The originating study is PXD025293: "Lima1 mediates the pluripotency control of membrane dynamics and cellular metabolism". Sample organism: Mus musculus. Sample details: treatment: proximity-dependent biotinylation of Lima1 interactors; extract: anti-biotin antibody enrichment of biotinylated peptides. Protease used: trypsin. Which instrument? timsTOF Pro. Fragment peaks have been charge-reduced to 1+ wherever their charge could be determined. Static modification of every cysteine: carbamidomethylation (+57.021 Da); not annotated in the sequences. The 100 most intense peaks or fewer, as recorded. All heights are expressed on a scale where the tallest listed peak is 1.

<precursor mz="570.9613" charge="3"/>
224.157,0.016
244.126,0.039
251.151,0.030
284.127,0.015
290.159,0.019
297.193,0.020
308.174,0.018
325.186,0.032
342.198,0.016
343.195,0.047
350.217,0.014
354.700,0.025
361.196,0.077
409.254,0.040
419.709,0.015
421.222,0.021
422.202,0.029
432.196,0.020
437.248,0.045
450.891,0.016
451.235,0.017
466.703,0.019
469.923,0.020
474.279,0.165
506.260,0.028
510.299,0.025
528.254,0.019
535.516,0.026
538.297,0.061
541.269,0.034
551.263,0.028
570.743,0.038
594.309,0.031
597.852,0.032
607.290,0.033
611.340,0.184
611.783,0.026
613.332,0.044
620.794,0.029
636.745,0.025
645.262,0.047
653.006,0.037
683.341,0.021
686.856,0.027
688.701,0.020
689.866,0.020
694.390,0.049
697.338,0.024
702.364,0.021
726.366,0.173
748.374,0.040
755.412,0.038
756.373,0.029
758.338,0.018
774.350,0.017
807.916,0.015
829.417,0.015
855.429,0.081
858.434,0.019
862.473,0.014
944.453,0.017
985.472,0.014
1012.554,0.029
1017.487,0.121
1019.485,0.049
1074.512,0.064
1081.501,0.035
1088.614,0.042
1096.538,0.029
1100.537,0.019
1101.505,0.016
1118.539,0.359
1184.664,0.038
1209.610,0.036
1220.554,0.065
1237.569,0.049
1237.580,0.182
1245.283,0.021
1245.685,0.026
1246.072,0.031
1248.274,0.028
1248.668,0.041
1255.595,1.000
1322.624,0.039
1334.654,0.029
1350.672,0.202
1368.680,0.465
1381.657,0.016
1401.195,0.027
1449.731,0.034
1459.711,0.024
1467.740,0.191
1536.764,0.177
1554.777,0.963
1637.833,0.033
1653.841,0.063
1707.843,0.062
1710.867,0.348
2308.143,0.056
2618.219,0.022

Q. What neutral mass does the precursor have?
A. 1709.862 Da, which is the difference m/z − 1.00728 multiplied by 3.

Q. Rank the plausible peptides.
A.
#1 GVSVLHTYQDHLWR | 0.99

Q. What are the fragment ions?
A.
y2 361.20
y3 474.28
y4 611.34
y5 726.37
y7 1017.49
y8 1118.54
y9 1255.60
y10 1368.68
y11 1467.74
y12 1554.78
y13 1653.84
b3 244.13
b4 343.20
b7 694.39
b10 1100.54
b11 1237.58
b12 1350.67
b13 1536.76
y4-17 594.31
y8-17 1101.51
y8-17^2 551.26
y11-18 1449.73
b4-18 325.19
b11-17 1220.55
precursor 1710.87
internal-LH 251.15
internal-VLH 350.22
internal-SVLH 437.25

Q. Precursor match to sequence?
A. Theoretical m/z 570.9619; mass error -1.0 ppm.

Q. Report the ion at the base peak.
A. m/z 1255.595: y9, the last 9 residues (HTYQDHLWR), charge 1+.